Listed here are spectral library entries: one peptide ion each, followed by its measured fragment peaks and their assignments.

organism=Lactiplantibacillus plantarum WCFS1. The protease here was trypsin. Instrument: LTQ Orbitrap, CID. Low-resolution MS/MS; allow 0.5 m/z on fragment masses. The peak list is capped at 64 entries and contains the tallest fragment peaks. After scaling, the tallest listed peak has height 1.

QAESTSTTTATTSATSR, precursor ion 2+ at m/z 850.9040
841.89:1.00 precursor-H2O(2+)
832.99:0.36
824.38:0.32
895.53:0.30 y9
836.16:0.17
996.54:0.16 y10
1184.47:0.15 y12
723.43:0.10 y7
1372.49:0.10 y14
893.92:0.10
800.82:0.10
521.20:0.09 y5
771.25:0.08
979.82:0.08
1148.39:0.08
805.97:0.08
816.24:0.08
650.74:0.07
329.13:0.07 b3
622.15:0.07 y6
809.55:0.07
371.39:0.06
957.88:0.06
807.08:0.06
1101.52:0.06
1097.55:0.06 y11
771.86:0.06
1174.25:0.06
737.38:0.06
792.17:0.05
889.82:0.05
790.16:0.05
794.16:0.05
907.36:0.05 b9
1059.53:0.05
1120.41:0.05
1491.36:0.05
410.22:0.04
551.05:0.04
819.46:0.04
568.92:0.04
1358.67:0.04
794.87:0.04
802.80:0.04
1185.70:0.04
703.33:0.04
464.08:0.03
1440.56:0.03
363.20:0.03 y3
706.92:0.03
960.23:0.03 b10-H2O
669.81:0.03
1251.32:0.03
1285.67:0.03 y13
777.05:0.03
1165.47:0.03
815.47:0.03
1145.23:0.03
524.16:0.02
717.32:0.02
788.41:0.02 b8-H2O
750.89:0.02
754.47:0.02
778.88:0.02
Match confidence: 0.98